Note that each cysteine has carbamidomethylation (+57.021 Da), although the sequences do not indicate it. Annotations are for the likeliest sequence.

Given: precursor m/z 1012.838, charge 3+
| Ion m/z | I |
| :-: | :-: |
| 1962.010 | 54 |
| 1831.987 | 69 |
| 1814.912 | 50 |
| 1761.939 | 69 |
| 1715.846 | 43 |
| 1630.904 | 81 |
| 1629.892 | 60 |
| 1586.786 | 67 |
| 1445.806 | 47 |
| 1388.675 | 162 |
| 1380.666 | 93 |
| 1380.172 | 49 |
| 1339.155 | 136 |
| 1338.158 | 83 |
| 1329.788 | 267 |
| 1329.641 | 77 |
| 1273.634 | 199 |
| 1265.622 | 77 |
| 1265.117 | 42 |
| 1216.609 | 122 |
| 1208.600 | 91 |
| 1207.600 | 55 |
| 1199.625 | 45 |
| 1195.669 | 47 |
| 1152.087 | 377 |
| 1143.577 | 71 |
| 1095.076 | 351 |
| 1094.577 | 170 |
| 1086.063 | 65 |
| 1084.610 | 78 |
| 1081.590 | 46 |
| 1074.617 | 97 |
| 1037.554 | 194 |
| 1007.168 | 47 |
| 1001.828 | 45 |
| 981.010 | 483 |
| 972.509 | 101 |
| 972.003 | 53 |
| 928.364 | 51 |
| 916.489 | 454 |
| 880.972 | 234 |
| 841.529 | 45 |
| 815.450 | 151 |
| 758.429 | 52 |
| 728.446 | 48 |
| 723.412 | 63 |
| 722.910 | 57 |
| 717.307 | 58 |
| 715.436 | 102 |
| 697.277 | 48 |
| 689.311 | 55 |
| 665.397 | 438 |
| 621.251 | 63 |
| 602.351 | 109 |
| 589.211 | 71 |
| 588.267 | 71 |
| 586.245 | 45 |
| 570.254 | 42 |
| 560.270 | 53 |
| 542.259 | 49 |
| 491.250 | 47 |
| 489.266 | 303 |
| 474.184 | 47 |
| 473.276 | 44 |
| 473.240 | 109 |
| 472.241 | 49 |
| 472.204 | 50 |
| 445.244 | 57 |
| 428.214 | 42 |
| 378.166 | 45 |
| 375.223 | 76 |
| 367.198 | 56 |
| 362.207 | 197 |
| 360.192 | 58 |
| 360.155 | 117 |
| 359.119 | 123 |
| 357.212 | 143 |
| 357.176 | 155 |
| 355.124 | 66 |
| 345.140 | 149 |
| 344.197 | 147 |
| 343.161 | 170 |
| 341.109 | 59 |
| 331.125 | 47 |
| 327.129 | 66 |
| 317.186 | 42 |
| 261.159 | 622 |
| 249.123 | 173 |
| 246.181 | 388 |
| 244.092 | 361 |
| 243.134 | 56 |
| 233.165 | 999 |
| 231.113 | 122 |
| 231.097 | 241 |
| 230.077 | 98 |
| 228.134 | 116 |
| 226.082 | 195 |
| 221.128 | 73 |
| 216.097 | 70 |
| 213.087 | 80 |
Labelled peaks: y2 = 246.181 | y3 = 375.223 | y4 = 489.266 | y5 = 602.351 | y6 = 715.436 | y9 = 1074.617 | y11 = 1329.788 | y11 2+ = 665.397 | y12 2+ = 722.910 | y13 2+ = 758.429 | y14 = 1629.892 | y14 2+ = 815.450 | y15 2+ = 880.972 | y16 = 1831.987 | y16 2+ = 916.489 | y17 2+ = 981.010 | y18 2+ = 1037.554 | y19 2+ = 1094.577 | y20 2+ = 1152.087 | y21 2+ = 1216.609 | y22 2+ = 1273.634 | y23 2+ = 1338.158 | y24 2+ = 1388.675 | b2 = 261.159 | b3 = 362.207 | b4 = 491.250 | y3-H2O = 357.212 | y4-NH3 = 472.241 | y17-H2O 2+ = 972.003 | y19-NH3 2+ = 1086.063 | y20-NH3 2+ = 1143.577 | y21-H2O 2+ = 1207.600 | y22-NH3 2+ = 1265.117 | y23-NH3 2+ = 1329.641 | y24-NH3 2+ = 1380.172 | b3-H2O = 344.197 | b4-H2O = 473.240 | b5-NH3 = 588.267 | b6-NH3 = 717.307 | b22-H2O 2+ = 1265.622 | a2 = 233.165 | p-NH3 3+ = 1007.168 | int(TE-H2O) = 213.087 | int(EN-CO) = 216.097 | int(FT-CO) = 221.128 | int(EN-H2O) = 226.082 | int(NL) = 228.134 | int(DN) = 230.077 | int(TE) = 231.097 | int(FT-H2O) = 231.113 | int(LE) = 243.134 | int(EN) = 244.092 | int(FT) = 249.123 | int(TEN-H2O) = 327.129 | int(NED-H2O) = 341.109 | int(DNL) = 343.161 | int(TEN) = 345.140 | int(NLE) = 357.176 | int(NED) = 359.119 | int(FTE-H2O) = 360.155 | int(PYV) = 360.192 | int(FTE) = 378.166 | int(NLEA) = 428.214 | int(EDNL) = 472.204 | int(PYVL) = 473.276 | int(TENE) = 474.184 | y12 2+ isotope = 723.412 | y17-H2O 2+ isotope = 972.509 | y19 2+ isotope = 1095.076 | y24-NH3 2+ isotope = 1380.666 | y14 isotope = 1630.904
Suggested sequence: IFTENEDNLEAMNADVRPYVLINEVK, probability 99%
Modifications: none; Calculated monoisotopic mass: 3035.4910 Da; Share of listed intensity explained: 87%; Neutral mass: 3035.492 Da; Termini: one end was not made by the enzyme

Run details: Enzymatic digestion was performed using trypsin. Note that the data were acquired on Q Exactive with HCD fragmentation.